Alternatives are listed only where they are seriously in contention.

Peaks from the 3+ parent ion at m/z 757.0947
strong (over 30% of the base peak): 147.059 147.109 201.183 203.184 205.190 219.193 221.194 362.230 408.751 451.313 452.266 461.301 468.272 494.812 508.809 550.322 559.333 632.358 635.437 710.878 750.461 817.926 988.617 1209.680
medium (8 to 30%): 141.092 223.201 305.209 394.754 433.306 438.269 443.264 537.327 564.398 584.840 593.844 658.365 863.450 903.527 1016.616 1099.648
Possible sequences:
1. (+304.21)-RQVQSLTC(+71.04)EVDALK(+304.21), favoured, 75%
Annotated peaks: 305.209 tag ion; 408.751 b4++; 433.306 y1-H2O; 443.264 b5-H2O++; 451.313 y1; 452.266 b5++; 508.809 b6++; 550.322 b7-H2O++; 559.333 b7++; 564.398 y2; 635.437 y3; 710.878 b9++; 750.461 y4; 817.926 b11++; 903.527 b5; 988.617 a6; 1016.616 b6; 1099.648 b7-H2O

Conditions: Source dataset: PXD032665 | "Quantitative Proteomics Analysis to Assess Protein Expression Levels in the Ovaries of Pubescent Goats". Organism(s): Capra hircus. The sample: strain: Anhui white goat; material: ovary; itraq mix: prepubertal and pubertal ovaries. The proteins underwent trypsin digestion. Acquired on Q Exactive HF.